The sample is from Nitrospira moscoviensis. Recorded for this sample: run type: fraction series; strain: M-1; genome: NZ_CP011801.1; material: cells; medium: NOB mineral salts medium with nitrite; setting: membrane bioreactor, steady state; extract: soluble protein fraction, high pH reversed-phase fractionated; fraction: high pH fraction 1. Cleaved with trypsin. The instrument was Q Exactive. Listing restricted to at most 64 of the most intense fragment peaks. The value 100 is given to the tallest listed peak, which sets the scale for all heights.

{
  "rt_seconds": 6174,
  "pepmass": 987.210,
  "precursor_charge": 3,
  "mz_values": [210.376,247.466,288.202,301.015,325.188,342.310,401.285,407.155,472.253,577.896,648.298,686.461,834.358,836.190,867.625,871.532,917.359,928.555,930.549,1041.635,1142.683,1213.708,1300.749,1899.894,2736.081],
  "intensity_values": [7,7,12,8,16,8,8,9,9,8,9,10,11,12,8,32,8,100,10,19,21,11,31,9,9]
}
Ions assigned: 928.555 y9; 871.532 y8; 1300.749 y13; 1142.683 y11; 1041.635 y10; 325.188 internal-PIN; 288.202 y2; 834.358 b9; 472.253 internal-PINF; 648.298 b7; 407.155 internal-FGSD; 401.285 y3
Interpretation: AAFGSDVADLKPINFISATIGGQTALIIR
Confidence: 90%
Formula: C134H219N35O40; Monoisotopic mass: 2958.6179 Da; Explained intensity: 71%; Source protein: Putative Aminomethyltransferase, glycine cleavage system T protein (NITMOv2_0944, A0A0K2G8U3); Residues: 171-199; Measured neutral mass: 2958.608 Da; Order not fixed by the main ion series: A1-V7, A8-D9, L10-I16, S17-A18, G22-L26, I28-R29